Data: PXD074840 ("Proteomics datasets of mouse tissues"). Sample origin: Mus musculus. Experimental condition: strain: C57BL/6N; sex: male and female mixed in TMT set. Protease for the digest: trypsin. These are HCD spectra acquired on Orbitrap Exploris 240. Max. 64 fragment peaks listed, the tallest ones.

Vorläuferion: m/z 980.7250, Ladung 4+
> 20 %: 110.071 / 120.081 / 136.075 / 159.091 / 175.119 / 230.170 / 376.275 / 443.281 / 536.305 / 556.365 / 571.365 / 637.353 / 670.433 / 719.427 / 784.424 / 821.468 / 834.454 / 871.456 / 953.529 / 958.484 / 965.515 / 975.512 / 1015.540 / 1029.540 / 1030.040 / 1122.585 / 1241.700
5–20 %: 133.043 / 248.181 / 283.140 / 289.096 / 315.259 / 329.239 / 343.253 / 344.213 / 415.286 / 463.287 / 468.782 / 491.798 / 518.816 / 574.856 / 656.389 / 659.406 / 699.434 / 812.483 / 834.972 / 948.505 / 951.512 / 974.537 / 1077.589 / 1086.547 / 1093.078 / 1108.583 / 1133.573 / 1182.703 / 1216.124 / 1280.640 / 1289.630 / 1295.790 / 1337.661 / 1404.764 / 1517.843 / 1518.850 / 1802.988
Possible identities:
#1 (tmt)-ILDVPLC(cam)K(tmt)EDC(cam)QQWWEDC(cam)QSSFTC(cam)K(tmt): 99%
Modifications: a TMT 6/10/11-plex tag on the N-terminus, carbamidomethylation on C7, a TMT 6/10/11-plex tag on K8, carbamidomethylation on C11, carbamidomethylation on C18, carbamidomethylation on C24 and a TMT 6/10/11-plex tag on K25
Calculated mass: 3918.8658 Da
Cleavages seen: 16 of 24
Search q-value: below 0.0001
Protein match: Folate receptor alpha (Folr1, P35846)
Taxon: Mus musculus
Neutral mass: 3918.871 Da
Residues the ladder does not order: L2-D3, P5-K8, E9-D10, C11-Q12, W15-D17
Fragment assignments:
- imm(F), 120.081
- imm(C(cam)), 133.043
- imm(W), 159.091
- tag ion, 230.170
- internal C(cam)Q, 289.096
- a1, 315.259
- b1, 343.253
- y1, 376.275
- y2, 536.305
- b3, 571.365
- y3, 637.353
- b4, 670.433
- b8 2+, 699.434
- y4, 784.424
- b10 2+, 821.468
- y5, 871.456
- y6, 958.484
- b12 2+, 965.515
- b13 2+, 1029.540
- b13 2+ isotope, 1030.040
- y7, 1086.547
- b14 2+, 1122.585
- b17 2+, 1337.661